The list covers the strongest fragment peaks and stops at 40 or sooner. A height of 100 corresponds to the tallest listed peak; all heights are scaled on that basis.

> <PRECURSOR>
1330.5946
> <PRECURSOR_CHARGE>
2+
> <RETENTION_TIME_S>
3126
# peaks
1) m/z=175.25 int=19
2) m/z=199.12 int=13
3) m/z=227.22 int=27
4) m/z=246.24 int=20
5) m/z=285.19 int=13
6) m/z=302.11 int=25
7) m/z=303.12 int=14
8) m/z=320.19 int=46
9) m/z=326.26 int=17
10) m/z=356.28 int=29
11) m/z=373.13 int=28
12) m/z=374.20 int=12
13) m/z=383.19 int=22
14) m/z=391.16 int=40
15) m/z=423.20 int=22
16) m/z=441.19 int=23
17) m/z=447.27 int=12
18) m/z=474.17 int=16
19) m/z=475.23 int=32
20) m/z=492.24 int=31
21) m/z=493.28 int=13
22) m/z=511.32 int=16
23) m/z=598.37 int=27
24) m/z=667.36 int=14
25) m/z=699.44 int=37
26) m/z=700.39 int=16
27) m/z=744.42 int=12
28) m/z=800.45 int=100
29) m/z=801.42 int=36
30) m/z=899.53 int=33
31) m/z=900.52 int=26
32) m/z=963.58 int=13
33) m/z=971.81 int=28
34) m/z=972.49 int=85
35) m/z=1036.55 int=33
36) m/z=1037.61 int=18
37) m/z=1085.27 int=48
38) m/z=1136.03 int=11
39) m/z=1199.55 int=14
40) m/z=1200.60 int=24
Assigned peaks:
800.45	y7
1085.27	y19++
320.19	b2
391.16	b3
699.44	y6
801.42	y7 isotope
1036.55	y9
899.53	y8
492.24	b4
373.13	b3-H2O
598.37	y5
302.11	b2-H2O
383.19	y3
246.24	y2
175.25	y1
1037.61	y9 isotope
511.32	y4
474.17	b4-H2O
1199.55	y10
Ranking:
- W(diox)TATPEPVEDTSDYHVTTSQHAR - high
Chemical formula: C113H166N32O43 | Calculated monoisotopic mass: 2659.1787 Da | Intensity explained: 57% | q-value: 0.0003 | Measured neutral mass: 2659.175 Da | Residues the ladder does not order: W1-T2, P5-D13

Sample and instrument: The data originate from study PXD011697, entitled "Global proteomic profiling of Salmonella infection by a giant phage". Sample details: organism: Salmonella enterica serovar Typhimurium; material: cells; medium: M9CA medium with glucose. Peptides were generated by digestion with trypsin. The mass spectrometer used for acquisition was Orbitrap Fusion Lumos. The fragment scans are low resolution (about ±0.5 m/z).